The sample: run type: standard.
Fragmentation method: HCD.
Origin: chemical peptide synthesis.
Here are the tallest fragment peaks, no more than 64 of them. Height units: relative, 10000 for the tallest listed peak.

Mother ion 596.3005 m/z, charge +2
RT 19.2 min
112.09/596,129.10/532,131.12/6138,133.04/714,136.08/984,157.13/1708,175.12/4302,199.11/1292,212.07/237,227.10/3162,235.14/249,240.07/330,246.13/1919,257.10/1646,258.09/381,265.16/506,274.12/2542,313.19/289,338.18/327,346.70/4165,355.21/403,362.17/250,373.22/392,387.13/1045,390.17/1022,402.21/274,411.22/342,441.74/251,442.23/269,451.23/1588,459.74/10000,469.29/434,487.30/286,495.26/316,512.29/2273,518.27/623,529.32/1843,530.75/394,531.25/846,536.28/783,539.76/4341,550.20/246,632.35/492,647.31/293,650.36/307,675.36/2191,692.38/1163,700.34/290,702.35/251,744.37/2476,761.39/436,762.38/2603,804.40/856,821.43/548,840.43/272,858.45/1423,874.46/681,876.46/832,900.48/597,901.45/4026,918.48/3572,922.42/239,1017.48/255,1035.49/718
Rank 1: LC[+57.0215]PEYPTRR
How sure: very high, 99%
Could also be: none close
Formula: C51H82N16O15S
Error: -0.2 ppm
Backbone bonds with an ion: 6 of 8
Peak labels:
* 459.74 = y7^2+
* 539.76 = y8^2+
* 175.12 = y1
* 346.70 = y5^2+
* 901.45 = y7-NH3
* 918.48 = y7
* 227.10 = int. PE
* 274.12 = b2
* 744.37 = int. PEYPTR
* 512.29 = y4-NH3
* 675.36 = y5-NH3
* 246.13 = a2
* 529.32 = y4
* 451.23 = y7-NH3^2+
* 199.11 = int. PT
* 692.38 = y5
* 387.13 = int. C[+57.0215]PE
* 390.17 = int. PEY
* 136.08 = imm(Y)
* 804.40 = y6-NH3
* 531.25 = y8-NH3^2+
* 133.04 = imm(C(cam))
* 518.27 = int. YPTR
* 900.48 = y7-H2O
* 112.09 = imm(R-NH3)
* 821.43 = y6
* 265.16 = y4^2+
* 355.21 = int. PTR
* 530.75 = y8-H2O^2+
* 258.09 = int. C[+57.0215]P
* 411.22 = y6^2+
* 338.18 = y5-NH3^2+
* 402.21 = y6-H2O^2+
* 1017.48 = b8
* 362.17 = int. YPT
* 550.20 = int. C[+57.0215]PEY